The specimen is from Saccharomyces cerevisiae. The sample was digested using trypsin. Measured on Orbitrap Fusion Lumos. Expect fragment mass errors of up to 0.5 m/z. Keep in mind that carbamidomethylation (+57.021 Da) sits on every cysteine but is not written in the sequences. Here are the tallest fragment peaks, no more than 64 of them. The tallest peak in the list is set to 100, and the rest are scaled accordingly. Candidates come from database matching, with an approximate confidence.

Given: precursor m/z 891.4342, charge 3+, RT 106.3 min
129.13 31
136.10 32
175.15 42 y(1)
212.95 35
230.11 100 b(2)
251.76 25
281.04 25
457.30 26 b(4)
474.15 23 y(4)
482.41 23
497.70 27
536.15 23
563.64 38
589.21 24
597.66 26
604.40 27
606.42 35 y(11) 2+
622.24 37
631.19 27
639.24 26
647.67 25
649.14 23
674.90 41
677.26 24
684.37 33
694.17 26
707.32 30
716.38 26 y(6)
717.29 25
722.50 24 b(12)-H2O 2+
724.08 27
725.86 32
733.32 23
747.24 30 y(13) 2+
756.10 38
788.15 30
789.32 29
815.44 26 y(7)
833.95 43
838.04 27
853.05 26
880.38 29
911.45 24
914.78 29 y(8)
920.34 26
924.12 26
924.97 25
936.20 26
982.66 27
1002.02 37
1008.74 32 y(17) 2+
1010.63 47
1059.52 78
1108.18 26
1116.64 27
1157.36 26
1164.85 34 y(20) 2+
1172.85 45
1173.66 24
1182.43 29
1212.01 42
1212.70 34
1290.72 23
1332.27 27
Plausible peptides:
1) TQNIVTDNRHDS[Phospho]PEAVVEIIGER | 85%
2) TQNIVT[Phospho]DNRHDSPEAVVEIIGER | 10%
Same sequence; the site is what is uncertain.
Modified residues: phosphorylation on S12
Calculated monoisotopic mass: 2671.2603 Da
Error: +7.7 ppm
Intensity explained: 21%
Bonds covered: 11 of 22
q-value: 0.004
Species: Saccharomyces cerevisiae
Observed mass: 2671.281 Da